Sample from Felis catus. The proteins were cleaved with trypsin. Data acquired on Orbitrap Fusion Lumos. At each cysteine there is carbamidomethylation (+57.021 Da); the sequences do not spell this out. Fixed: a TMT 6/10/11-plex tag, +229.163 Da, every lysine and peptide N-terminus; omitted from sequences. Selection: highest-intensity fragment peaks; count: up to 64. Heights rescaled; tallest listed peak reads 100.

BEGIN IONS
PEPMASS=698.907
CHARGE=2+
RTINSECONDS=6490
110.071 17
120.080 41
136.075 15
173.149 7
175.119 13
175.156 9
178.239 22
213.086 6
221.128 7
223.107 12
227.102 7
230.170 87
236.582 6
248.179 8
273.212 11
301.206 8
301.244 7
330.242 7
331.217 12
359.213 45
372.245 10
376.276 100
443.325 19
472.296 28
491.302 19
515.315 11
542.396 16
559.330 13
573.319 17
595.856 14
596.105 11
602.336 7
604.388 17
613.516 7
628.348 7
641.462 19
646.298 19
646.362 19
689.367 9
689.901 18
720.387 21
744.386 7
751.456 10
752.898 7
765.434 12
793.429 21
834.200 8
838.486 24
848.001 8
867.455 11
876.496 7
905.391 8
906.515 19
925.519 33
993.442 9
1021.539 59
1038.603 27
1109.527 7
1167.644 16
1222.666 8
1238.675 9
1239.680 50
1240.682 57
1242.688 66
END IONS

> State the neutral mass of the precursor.
1395.799 Da, calculated as (m/z − 1.00728) × 2.

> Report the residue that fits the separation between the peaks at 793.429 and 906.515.
Delta = 113.086; match: leucine or isoleucine (L/I) (residue mass 113.084).

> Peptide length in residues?
The peptide has 8 residues.

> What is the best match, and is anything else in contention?
ELSSFIDK, confident

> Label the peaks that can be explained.
120.080 -> imm. F; 230.170 -> cleaved tag; 331.217 -> a_1; 359.213 -> b_1; 376.276 -> y_1; 472.296 -> b_2; 491.302 -> y_2; 559.330 -> b_3; 604.388 -> y_3; 628.348 -> b_4-H2O; 646.362 -> b_4; 689.901 -> precursor-H2O^2; 751.456 -> y_4; 765.434 -> a_5; 793.429 -> b_5; 838.486 -> y_5; 906.515 -> b_6; 925.519 -> y_6; 1021.539 -> b_7; 1038.603 -> y_7

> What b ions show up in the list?
b1, b2, b3, b4, b5, b6 and b7.

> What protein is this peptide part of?
Vitamin D-binding protein (GC, A0ABI7XRM3), residues 395 to 402.

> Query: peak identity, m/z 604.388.
The ion y_3 accounts for m/z 604.388: the last 3 residues (IDK), charge 1+.

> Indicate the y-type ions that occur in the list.
y1, y2, y3, y4, y5, y6 and y7.